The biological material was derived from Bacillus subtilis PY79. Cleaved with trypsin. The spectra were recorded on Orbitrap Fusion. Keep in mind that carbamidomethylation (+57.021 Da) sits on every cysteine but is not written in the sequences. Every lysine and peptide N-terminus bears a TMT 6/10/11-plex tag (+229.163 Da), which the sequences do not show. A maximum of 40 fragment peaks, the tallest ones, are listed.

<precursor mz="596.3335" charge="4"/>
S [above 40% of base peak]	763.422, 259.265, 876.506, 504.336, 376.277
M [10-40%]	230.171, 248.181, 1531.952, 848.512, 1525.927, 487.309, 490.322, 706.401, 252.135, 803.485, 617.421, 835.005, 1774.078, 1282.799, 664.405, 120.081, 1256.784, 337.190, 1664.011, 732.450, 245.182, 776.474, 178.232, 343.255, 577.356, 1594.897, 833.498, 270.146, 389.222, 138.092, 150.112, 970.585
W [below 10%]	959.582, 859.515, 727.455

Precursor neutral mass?
Result 2381.305 Da; calc: (m/z − 1.00728) × 4.

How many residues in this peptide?
It has 18 residues.

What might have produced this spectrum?
  IFSEGLPATMFGVADIQK, near certain

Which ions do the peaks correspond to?
* 376.277 = y1
* 504.336 = y2
* 617.421 = y3
* 732.450 = y4
* 803.485 = y5
* 959.582 = y7
* 343.255 = b1
* 490.322 = b2
* 577.356 = b3
* 706.401 = b4
* 763.422 = b5
* 876.506 = b6
* 487.309 = y2-NH3
* 848.512 = a6
* 252.135 = internal-PAT-H2O
* 270.146 = internal-PAT
* 120.081 = imm(F)
* 230.171 = intact tag